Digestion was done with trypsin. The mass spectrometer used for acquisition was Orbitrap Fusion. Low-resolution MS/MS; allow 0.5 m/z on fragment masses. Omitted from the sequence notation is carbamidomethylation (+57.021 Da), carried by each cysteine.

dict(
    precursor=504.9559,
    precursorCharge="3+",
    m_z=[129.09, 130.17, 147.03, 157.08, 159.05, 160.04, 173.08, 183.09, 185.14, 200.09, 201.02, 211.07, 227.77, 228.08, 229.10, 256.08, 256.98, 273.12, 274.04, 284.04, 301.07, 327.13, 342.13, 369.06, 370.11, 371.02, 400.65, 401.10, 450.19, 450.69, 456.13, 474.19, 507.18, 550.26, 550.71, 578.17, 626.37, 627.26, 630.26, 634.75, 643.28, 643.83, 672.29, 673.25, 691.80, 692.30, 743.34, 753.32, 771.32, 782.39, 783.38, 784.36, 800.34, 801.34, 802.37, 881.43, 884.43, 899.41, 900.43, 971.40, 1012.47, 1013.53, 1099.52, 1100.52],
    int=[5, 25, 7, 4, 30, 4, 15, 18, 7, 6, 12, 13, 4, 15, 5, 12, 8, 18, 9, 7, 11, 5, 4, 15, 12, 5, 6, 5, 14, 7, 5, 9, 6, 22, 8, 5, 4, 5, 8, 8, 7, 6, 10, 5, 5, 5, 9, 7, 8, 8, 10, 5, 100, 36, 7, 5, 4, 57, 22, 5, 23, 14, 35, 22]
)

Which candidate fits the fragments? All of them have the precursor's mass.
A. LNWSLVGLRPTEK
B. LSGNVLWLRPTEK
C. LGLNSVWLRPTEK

Option: A; peptide: LNWSLVGLRPTEK. For the b and y ions, the match counts are 14 for A, 5 for B and 6 for C.

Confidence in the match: firm
Assigned peaks:
147.03,y1
474.19,y4
630.26,y5
743.34,y6
800.34,y7
400.65,y7²⁺
899.41,y8
450.19,y8²⁺
1012.47,y9
1099.52,y10
550.26,y10²⁺
643.28,y11²⁺
228.08,b2
129.09,y1-H2O
456.13,y4-H2O
782.39,y7-H2O
783.38,y7-NH3
881.43,y8-H2O
211.07,b2-NH3
753.32,b7-NH3
200.09,a2
159.05,immonium W
784.36,y7-NH3 13C
801.34,y7 13C
900.43,y8 13C
1013.53,y9 13C
1100.52,y10 13C